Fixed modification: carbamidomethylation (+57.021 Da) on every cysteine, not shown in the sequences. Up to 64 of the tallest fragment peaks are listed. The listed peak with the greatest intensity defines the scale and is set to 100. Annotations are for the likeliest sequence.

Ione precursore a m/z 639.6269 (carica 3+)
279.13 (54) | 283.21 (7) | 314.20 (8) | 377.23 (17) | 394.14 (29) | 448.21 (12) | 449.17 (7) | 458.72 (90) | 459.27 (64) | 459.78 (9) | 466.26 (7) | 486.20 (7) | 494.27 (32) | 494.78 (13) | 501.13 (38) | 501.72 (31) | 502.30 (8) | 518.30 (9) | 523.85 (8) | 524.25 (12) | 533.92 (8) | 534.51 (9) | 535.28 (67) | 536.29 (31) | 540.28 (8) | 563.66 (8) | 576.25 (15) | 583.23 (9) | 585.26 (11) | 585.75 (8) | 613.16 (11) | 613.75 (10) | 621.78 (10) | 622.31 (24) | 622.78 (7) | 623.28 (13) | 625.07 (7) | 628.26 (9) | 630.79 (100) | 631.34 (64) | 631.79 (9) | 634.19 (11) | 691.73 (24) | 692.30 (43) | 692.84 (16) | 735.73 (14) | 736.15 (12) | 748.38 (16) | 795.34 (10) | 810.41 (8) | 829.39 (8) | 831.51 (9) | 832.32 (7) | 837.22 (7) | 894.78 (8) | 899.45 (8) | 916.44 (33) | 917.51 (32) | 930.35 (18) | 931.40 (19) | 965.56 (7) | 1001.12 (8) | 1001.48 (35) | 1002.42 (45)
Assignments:
y3 377.23
y4 448.21
y9 2+ 458.72
y10 2+ 494.27
b9 2+ 501.13
y5-NH3 518.30
y5 535.28
y5 isotope 536.29
b11-H2O 2+ 576.25
b11 2+ 585.26
b5-H2O 613.16
b5 631.34
b13 2+ 692.30
y7 748.38
y9-NH3 899.45
y9 916.44
b8 930.35
b9 1001.48
Proposed peptide: DSMCHTVVAPANVSAAMR - 99%
Molecular formula: C77H129N25O26S3; Monoisotopic mass: 1915.8703 Da; Mass error: -5.9 ppm; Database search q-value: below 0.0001; Species: Prymnesium parvum; Neutral mass: 1915.859 Da; Residues whose order the peaks leave open: D1-H5, T6-V8, P10-A11, N12-V13, A16-R18

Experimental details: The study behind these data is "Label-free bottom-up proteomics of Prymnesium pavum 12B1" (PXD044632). In terms of species, the sample is from Prymnesium parvum. Peptides were generated by digestion with trypsin. Instrument: Orbitrap Fusion, CID. Fragment m/z values are accurate only to about 0.5.